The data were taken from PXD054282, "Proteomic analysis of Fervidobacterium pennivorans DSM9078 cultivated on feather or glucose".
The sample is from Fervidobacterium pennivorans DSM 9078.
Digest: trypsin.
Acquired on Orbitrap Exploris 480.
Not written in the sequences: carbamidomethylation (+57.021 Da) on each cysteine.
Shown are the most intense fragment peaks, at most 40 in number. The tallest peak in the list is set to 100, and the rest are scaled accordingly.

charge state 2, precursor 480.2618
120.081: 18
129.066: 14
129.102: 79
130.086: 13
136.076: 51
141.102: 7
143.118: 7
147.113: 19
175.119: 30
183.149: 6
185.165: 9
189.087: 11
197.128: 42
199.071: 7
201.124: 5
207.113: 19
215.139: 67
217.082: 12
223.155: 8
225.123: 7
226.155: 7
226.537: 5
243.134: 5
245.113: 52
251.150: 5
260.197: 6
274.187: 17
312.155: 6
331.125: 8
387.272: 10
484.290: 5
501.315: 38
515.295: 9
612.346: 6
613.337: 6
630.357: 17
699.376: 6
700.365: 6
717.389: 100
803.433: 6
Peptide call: EISENIVR
How sure: very high
Modified residues: none; Calculated monoisotopic mass: 958.5084 Da; Error: +0.7 ppm; Intensity explained: 48%; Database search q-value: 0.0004; From protein: L-lactate dehydrogenase (ldh, H9UDA3); Residues whose order the peaks leave open: E1-I2
Annotated peaks: 175.119 y1, 189.087 SE-CO internal, 199.071 SE-H2O internal, 201.124 IS internal, 215.139 a2, 217.082 SE internal, 225.123 b2-H2O, 243.134 b2, 274.187 y2, 312.155 b3-H2O, 331.125 SEN internal, 387.272 y3, 484.290 y4-NH3, 501.315 y4, 612.346 y5-H2O, 630.357 y5, 699.376 y6-H2O, 700.365 y6-NH3, 717.389 y6